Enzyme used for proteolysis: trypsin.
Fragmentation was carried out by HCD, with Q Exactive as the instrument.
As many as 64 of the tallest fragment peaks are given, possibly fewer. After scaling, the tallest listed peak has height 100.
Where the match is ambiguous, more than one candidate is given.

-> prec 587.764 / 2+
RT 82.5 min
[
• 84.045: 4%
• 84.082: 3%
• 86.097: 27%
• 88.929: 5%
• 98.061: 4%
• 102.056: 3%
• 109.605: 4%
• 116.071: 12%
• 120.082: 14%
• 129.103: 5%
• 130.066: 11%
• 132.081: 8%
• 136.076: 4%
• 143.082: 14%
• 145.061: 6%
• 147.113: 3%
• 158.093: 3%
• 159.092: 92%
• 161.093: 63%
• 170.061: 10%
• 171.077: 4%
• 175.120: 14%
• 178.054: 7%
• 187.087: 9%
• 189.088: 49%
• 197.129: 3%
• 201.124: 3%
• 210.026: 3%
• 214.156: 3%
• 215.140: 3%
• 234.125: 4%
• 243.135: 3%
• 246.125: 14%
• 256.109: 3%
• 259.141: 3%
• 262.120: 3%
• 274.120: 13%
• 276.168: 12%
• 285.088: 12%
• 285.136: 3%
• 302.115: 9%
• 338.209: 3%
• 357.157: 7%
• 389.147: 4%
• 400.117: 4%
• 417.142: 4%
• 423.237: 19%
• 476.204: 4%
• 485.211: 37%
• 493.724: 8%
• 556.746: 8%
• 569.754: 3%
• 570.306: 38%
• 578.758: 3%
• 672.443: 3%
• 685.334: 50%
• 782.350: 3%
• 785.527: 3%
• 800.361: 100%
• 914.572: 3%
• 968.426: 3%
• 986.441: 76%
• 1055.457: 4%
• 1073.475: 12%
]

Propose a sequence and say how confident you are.
TSWDDFFTR, probability 99%

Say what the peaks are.
120.082	F immonium
158.093	y1-NH3+
159.092	W immonium
161.093	a2+
171.077	b2-H2O+
175.120	y1+
189.088	b2+
246.125	SW-CO internal
256.109	SW-H2O internal
259.141	y2-NH3+
274.120	SW internal
276.168	y2+
302.115	WD internal
357.157	b3-H2O+
389.147	SWD internal
417.142	WDD internal
423.237	y3+
485.211	y7-NH3++
493.724	y7++
570.306	y4+
578.758	precursor-H2O++
685.334	y5+
782.350	y6-H2O+
800.361	y6+
968.426	y7-H2O+
986.441	y7+
1055.457	y8-H2O+
1073.475	y8+

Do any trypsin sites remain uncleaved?
No missed cleavages.

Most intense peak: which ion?
mz=800.361; ion=y6+; description=the last 6 residues (DDFFTR), charge 1+